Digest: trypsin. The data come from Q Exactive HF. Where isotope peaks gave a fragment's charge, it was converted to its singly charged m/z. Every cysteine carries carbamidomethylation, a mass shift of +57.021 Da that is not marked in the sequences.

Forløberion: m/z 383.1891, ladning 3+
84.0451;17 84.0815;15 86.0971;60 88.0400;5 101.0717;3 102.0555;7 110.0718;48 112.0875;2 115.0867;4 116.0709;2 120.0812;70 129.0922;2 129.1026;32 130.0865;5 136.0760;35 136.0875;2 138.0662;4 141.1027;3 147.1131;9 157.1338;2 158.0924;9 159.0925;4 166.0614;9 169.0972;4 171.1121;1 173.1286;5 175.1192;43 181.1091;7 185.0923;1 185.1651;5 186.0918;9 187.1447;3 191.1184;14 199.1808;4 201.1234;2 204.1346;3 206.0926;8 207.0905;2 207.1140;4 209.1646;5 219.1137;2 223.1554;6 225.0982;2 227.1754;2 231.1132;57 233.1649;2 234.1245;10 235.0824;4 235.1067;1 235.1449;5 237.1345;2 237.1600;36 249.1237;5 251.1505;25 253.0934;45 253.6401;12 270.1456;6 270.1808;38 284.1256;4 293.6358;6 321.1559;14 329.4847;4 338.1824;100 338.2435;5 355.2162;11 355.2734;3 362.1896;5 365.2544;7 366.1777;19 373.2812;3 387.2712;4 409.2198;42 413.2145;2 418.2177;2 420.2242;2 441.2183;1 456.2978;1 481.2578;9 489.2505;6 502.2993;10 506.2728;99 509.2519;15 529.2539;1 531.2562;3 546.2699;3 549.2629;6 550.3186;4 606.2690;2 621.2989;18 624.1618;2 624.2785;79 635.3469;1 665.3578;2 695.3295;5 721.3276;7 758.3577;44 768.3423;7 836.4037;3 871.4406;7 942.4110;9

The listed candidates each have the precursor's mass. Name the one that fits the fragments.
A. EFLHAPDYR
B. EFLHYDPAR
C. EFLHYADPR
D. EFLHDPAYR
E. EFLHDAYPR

It is D, EFLHDPAYR. Counting the matched b and y ions gives 5 for A, 4 for B, 4 for C, 8 for D and 6 for E.

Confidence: near certain
Marked peaks: 175.1192 y1+, 338.1824 y2+, 409.2198 y3+, 506.2728 y4+, 253.6401 y4++, 621.2989 y5+, 758.3577 y6+, 871.4406 y7+, 158.0924 y1-NH3+, 321.1559 y2-NH3+, 489.2505 y4-NH3+, 509.2519 b4-H2O+, 624.2785 b5-H2O+, 721.3276 b6-H2O+, 102.0555 a1+, 249.1237 a2+, 141.1027 internal PA-CO, 169.0972 internal PA, 207.1140 internal AY-CO, 223.1554 internal LH-CO, 225.0982 internal HD-CO, 235.1067 internal AY, 251.1505 internal LH, 253.0934 internal HD, 284.1256 internal DPA, 366.1777 internal LHD, 84.0451 E-H2O immonium, 86.0971 L/I immonium, 88.0400 D immonium, 110.0718 H immonium, 112.0875 R-NH3 immonium, 120.0812 F immonium, 136.0760 Y immonium